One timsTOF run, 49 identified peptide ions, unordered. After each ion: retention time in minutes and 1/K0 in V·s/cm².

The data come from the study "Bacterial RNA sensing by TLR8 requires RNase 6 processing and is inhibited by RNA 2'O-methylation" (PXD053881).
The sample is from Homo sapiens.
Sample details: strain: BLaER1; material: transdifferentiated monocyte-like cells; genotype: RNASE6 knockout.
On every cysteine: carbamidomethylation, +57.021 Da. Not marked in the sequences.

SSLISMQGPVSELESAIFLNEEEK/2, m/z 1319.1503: 92.3 min, 1/K0 1.337
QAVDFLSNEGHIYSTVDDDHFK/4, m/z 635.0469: 65.9 min, 1/K0 0.902
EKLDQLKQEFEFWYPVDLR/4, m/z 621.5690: 85.2 min, 1/K0 0.907
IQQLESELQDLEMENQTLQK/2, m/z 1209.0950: 78.4 min, 1/K0 1.267
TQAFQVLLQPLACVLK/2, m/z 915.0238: 91.8 min, 1/K0 1.132
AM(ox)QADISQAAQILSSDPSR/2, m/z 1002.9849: 63.9 min, 1/K0 1.158
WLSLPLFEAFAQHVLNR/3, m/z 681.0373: 95.0 min, 1/K0 0.919
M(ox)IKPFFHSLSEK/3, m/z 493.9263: 32.8 min, 1/K0 0.819
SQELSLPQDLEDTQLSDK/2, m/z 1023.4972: 69.4 min, 1/K0 1.175
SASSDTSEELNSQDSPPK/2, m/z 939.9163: 17.4 min, 1/K0 1.090
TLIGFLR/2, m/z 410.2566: 63.7 min, 1/K0 0.774
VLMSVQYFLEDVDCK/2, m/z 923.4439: 86.7 min, 1/K0 1.132
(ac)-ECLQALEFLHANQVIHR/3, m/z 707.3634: 76.4 min, 1/K0 0.916
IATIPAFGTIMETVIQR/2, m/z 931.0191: 91.0 min, 1/K0 1.141
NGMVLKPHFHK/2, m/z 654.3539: 10.7 min, 1/K0 0.949
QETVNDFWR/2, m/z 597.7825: 49.5 min, 1/K0 0.890
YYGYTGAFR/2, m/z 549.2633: 38.5 min, 1/K0 0.864
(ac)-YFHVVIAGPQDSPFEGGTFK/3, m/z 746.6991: 85.5 min, 1/K0 0.894
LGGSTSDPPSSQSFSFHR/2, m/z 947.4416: 36.5 min, 1/K0 1.102
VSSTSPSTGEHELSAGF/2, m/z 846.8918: 42.0 min, 1/K0 1.052
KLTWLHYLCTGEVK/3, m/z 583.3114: 61.3 min, 1/K0 0.855
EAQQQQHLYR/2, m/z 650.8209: 6.9 min, 1/K0 0.921
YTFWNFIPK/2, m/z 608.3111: 84.4 min, 1/K0 0.912
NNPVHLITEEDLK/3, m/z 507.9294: 45.9 min, 1/K0 0.831
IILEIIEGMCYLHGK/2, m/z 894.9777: 85.0 min, 1/K0 1.152
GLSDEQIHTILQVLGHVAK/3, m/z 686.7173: 86.2 min, 1/K0 0.944
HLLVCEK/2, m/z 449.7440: 9.1 min, 1/K0 0.828
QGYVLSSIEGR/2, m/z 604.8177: 44.1 min, 1/K0 0.912
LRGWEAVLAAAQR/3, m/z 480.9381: 64.6 min, 1/K0 0.796
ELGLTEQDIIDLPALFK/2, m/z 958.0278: 92.7 min, 1/K0 1.147
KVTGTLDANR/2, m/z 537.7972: 6.8 min, 1/K0 0.855
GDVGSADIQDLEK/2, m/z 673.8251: 39.7 min, 1/K0 0.969
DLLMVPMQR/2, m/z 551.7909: 66.0 min, 1/K0 0.860
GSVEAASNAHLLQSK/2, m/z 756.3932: 20.3 min, 1/K0 1.051
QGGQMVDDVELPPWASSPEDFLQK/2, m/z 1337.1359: 87.4 min, 1/K0 1.333
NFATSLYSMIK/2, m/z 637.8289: 80.8 min, 1/K0 0.937
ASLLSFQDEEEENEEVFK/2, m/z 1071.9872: 74.3 min, 1/K0 1.184
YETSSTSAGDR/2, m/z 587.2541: 6.1 min, 1/K0 0.878
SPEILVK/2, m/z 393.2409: 21.8 min, 1/K0 0.741
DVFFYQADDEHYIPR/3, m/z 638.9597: 68.3 min, 1/K0 0.915
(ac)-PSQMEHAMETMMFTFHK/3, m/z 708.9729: 78.2 min, 1/K0 0.955
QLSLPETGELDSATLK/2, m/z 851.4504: 67.4 min, 1/K0 1.068
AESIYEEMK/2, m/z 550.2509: 29.7 min, 1/K0 0.867
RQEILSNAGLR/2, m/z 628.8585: 22.0 min, 1/K0 0.948
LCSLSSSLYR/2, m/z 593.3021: 39.9 min, 1/K0 0.921
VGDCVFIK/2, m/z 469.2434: 32.4 min, 1/K0 0.789
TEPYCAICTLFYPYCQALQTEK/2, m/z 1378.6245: 88.6 min, 1/K0 1.360
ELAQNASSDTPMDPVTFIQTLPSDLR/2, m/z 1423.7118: 91.0 min, 1/K0 1.433
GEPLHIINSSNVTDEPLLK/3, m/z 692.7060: 65.6 min, 1/K0 0.908